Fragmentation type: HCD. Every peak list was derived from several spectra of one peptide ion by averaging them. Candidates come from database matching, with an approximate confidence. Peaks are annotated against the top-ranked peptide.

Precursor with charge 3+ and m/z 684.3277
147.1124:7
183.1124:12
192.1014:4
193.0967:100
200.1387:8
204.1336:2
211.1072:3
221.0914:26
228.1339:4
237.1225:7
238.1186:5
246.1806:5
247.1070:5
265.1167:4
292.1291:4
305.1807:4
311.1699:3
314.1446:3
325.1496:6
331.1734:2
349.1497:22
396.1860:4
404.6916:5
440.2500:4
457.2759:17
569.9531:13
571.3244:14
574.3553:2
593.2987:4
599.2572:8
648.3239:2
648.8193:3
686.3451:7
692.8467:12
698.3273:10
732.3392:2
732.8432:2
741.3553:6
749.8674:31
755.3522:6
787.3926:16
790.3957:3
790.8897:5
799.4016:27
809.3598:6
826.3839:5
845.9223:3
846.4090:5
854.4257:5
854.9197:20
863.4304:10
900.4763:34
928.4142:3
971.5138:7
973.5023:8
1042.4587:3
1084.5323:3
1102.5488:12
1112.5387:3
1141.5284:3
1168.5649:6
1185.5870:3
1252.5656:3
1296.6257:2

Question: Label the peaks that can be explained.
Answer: 147.1124: y1+ +K; 246.1806: y2+ +V; 457.2759: y4+ +PN; 571.3244: y5+ +N; 686.3451: y6+ +D; 787.3926: y7+ +T; 900.4763: y8+ +L; 971.5138: y9+ +A; 1102.5488: y10+ +M; 221.0914: b2+ +GY; 349.1497: b3+ +Q; 440.2500: y4-NH3+; 193.0967: a2+; 200.1387: internal QV-CO; 228.1339: internal QV; 292.1291: internal YQ; 311.1699: internal PNV; 314.1446: internal NAQ

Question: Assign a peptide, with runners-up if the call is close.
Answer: GYQVNAQM[Carbamidomethyl]MALTDNPNVK (confidence 95%); else GYQVNAQMM[Carbamidomethyl]ALTDNPNVK (confidence 5%)
The peaks do not settle the modification site.

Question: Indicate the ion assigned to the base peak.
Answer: The peak at m/z 193.0967 comes from a2+, that is, the first 2 residues (GY), charge 1+, minus CO.

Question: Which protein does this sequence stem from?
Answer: Ornithine carbamoyltransferase subunit F (argF, P06960), residues 253 to 270.

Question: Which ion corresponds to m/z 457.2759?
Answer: m/z: 457.2759 | Ion: y4+ | Description: the last 4 residues (PNVK), charge 1+

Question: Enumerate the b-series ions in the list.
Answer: b2 and b3.